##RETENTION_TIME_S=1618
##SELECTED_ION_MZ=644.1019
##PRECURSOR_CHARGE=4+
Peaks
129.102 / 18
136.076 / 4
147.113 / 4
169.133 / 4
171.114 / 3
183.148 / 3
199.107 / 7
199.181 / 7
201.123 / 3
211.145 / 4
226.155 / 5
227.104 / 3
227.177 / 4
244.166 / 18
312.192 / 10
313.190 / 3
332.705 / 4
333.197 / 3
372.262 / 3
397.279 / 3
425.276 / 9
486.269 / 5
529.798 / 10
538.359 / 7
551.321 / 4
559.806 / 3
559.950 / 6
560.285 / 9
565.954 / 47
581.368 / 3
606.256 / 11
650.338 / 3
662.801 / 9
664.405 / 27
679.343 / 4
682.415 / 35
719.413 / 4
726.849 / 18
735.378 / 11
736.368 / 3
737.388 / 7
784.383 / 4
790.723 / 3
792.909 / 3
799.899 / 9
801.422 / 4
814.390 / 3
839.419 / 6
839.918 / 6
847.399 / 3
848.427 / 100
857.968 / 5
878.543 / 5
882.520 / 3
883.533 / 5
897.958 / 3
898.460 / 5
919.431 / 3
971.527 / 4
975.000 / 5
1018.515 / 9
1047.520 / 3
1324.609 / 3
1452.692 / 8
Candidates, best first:
  TPLIISGPVPEGDRHEFNELKPK, 0.99
Molecular formula: C116H185N31O35; Calculated monoisotopic mass: 2572.3649 Da; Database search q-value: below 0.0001; Organism: Cellulophaga lytica; Precursor neutral mass: 2572.378 Da
Peak labels: y1 at 147.113, y2 at 244.166, y3 at 372.262, y12^2 at 735.378, y13^2 at 799.899, y14^2 at 848.427, y14^3 at 565.954, y15^2 at 897.958, y17^2 at 975.000, y17^3 at 650.338, y18^2 at 1018.515, y18^3 at 679.343, b2 at 199.107, b3 at 312.192, b4 at 425.276, b5 at 538.359, b7 at 682.415, b9 at 878.543, y1-H2O at 129.102, y2-H2O at 226.155, y14-H2O^2 at 839.419, y14-NH3^2 at 839.918, b7-H2O at 664.405, a2 at 171.114, a4 at 397.279, internal PL-CO at 183.148, internal LI-CO at 199.181, internal IS at 201.123, internal PL at 211.145, internal PE at 227.104, internal LI at 227.177, internal PLIISG at 581.368, y15^2 iso1 at 898.460

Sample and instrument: Species listed for the study: Cellulophaga lytica and Pseudosulfitobacter pseudonitzschiae. Sample conditions: material: cells from agar colonies; medium: RMAR agar (1.2% agar). Proteins were digested with trypsin. Spectra from Orbitrap Exploris 480, fragmentation method HCD.